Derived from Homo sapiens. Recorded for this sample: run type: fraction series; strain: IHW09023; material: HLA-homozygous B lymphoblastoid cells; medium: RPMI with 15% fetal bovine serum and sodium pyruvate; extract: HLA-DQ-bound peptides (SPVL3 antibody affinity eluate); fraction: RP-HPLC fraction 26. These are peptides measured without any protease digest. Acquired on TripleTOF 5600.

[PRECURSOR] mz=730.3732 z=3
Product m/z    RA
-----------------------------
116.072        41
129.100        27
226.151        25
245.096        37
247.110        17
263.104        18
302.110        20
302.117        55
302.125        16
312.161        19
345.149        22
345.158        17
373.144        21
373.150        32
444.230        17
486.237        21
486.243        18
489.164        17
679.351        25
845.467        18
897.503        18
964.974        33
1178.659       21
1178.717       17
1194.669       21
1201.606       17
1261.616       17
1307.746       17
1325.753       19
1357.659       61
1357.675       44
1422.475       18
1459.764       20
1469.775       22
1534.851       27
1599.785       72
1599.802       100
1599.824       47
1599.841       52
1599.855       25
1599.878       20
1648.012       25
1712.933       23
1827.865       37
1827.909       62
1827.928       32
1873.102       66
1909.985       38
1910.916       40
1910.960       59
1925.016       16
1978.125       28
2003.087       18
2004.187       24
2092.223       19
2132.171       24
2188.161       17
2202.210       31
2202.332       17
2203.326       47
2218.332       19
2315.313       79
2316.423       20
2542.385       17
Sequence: WPRRPTGEVYDIEIDTLE
Conf.: strong, 90%
Mods: none
Monoisotopic mass: 2188.0800 Da
Mass error: +8.1 ppm
Backbone bonds with an ion: 6 of 17
Species: Bos taurus
Measured neutral mass: 2188.098 Da
Stretches of unproven order: P2-D11, I12-E13, L17-E18
Peak labels:
mz,ion
1599.785,b13
1827.909,b15
1357.659,b11
1910.960,b16-H2O
964.974,b16²⁺
679.351,b11²⁺
1712.933,b14
2003.087,y17